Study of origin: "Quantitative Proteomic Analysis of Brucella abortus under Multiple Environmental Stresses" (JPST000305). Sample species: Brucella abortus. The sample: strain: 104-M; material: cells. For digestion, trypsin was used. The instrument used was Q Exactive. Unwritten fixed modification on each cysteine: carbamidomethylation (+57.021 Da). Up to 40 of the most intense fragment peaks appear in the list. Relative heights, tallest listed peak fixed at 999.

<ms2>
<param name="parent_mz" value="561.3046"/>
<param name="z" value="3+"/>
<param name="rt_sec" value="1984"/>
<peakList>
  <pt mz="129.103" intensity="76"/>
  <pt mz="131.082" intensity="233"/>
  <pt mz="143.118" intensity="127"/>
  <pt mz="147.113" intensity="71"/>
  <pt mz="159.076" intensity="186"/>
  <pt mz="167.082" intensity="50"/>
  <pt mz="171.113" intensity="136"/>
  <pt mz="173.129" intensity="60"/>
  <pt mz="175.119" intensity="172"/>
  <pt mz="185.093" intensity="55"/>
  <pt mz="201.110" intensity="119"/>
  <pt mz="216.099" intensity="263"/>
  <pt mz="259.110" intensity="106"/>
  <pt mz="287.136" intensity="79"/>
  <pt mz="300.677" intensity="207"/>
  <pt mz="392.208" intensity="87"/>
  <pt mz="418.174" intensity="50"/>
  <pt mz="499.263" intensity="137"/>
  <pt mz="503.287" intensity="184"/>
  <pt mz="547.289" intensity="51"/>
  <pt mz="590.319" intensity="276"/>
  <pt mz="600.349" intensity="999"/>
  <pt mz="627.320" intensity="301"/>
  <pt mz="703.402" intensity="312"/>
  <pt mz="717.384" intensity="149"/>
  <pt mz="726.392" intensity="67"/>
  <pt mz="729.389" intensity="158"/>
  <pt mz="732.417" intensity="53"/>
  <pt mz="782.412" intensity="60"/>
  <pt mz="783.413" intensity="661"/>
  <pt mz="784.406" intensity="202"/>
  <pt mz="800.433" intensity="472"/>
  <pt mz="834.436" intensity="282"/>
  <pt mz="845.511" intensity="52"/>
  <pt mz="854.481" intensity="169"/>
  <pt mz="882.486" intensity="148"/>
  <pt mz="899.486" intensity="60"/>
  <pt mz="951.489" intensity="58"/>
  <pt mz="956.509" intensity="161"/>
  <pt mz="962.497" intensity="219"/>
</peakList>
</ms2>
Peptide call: QRVDQVGVAEPSIQR 0.99
Modifications: none | Chemical formula: C70H120N24O24 | Theoretical neutral mass: 1680.8907 Da | Mass error: +0.7 ppm | Cleavages seen: 9 of 14 | Protein match: Multifunctional fusion protein (secF, Q57CH6) | Taxon: Brucella abortus | Observed mass: 1680.892 Da
Matched peaks:
  143.118 int(VA-CO)
  167.082 int(PS-H2O)
  171.113 int(VA)
  175.119 y1
  185.093 int(PS)
  300.677 y5 2+
  392.208 b7 2+
  499.263 b4
  503.287 y4
  590.319 b11 2+
  600.349 y5
  627.320 b5
  726.392 b6
  729.389 y6
  782.412 y7-H2O
  783.413 b7
  800.433 y7
  854.481 a8
  882.486 b8
  899.486 y8
  956.509 y9
Apparently also in the isolation window: SAGAMLSGEVAK (2+, m/z 560.79): y1 147.113, b2 159.076, b3 216.099, b4 287.136, b5 418.174, y7 703.402, y8 834.436, y10 962.497